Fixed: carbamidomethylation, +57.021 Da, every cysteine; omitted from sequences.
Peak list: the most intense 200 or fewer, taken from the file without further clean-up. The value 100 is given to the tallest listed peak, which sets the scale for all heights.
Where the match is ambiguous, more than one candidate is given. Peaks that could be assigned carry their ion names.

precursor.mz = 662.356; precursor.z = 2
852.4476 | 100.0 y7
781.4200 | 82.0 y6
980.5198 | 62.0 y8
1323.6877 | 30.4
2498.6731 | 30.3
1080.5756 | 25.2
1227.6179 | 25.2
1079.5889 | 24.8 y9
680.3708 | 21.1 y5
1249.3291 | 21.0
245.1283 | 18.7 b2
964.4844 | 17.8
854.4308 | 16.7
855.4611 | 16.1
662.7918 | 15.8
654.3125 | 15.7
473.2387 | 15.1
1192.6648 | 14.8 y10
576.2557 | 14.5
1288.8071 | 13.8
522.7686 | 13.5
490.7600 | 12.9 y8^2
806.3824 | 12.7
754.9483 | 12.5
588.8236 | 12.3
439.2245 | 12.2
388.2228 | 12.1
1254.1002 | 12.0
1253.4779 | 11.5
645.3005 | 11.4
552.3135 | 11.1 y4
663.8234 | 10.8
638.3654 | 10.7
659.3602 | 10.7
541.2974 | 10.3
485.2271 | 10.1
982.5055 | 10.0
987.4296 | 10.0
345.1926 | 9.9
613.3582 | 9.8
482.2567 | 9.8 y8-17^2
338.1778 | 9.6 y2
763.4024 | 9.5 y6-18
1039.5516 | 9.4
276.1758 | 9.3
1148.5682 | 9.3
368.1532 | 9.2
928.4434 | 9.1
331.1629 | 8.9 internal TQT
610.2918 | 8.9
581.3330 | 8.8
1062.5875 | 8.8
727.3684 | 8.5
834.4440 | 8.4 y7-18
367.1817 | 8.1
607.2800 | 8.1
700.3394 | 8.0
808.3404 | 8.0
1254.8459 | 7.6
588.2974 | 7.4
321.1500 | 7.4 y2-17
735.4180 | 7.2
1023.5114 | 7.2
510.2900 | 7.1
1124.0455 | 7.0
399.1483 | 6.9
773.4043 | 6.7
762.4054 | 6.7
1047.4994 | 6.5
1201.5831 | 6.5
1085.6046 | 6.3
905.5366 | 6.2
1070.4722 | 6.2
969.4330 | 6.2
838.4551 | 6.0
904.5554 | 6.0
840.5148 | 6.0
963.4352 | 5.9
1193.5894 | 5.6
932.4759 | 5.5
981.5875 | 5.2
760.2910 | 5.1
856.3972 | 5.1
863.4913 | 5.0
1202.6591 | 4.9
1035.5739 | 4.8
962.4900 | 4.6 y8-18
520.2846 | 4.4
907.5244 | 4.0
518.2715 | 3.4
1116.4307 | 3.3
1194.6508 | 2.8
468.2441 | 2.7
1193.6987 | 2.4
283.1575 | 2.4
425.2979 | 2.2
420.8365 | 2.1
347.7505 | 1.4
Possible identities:
  MLVQATQTIYR: high, 99%
Modifications: none
Chemical formula: C58H98N16O17S
Matched intensity: 34%
Backbone bonds with an ion: 8 of 10
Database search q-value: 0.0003
From protein: Dynein axonemal heavy chain 3 (Dnah3, Q8BW94)
Residues the ladder does not order: T8-I9, Y10-R11

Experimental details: Source species: Mus musculus. Experimental condition: material: sperm from caudal epididymis; time: 8 weeks old; multiplexed genotypes: Tmem232 knockout and wild type. Proteins were subjected to digestion with trypsin. Spectrometer: timsTOF Pro. Multiply charged fragments may be listed at their singly charged m/z, since the data were charge-deconvoluted.